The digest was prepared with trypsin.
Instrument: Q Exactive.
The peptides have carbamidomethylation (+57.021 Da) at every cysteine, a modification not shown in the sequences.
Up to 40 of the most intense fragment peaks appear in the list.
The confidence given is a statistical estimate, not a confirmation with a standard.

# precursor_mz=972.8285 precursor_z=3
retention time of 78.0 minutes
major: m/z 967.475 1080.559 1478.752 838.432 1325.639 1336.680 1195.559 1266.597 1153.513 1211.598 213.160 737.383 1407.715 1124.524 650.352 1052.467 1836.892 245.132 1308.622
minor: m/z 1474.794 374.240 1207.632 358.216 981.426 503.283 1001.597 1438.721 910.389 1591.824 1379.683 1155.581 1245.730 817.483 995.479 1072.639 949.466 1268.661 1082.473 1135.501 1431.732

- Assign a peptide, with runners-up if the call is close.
  1) VIITPHVGSSTDEAALNMIETSFENLK - almost certain

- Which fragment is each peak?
  213.160 (b2) | 374.240 (y3) | 503.283 (y4) | 650.352 (y5) | 737.383 (y6) | 838.432 (y7) | 949.466 (y8-H2O) | 967.475 (y8) | 1080.559 (y9) | 1207.632 (b12) | 1211.598 (y10) | 1308.622 (y11-NH3) | 1325.639 (y11) | 1336.680 (b13) | 1407.715 (b14) | 1438.721 (y12) | 1478.752 (b15) | 1591.824 (b16)
Likely interfering peptide: IMLLNDTAAALLAGASTAVK (2+), giving 245.132 (b2) | 358.216 (b3) | 817.483 (y9) | 1001.597 (y11) | 1072.639 (y12)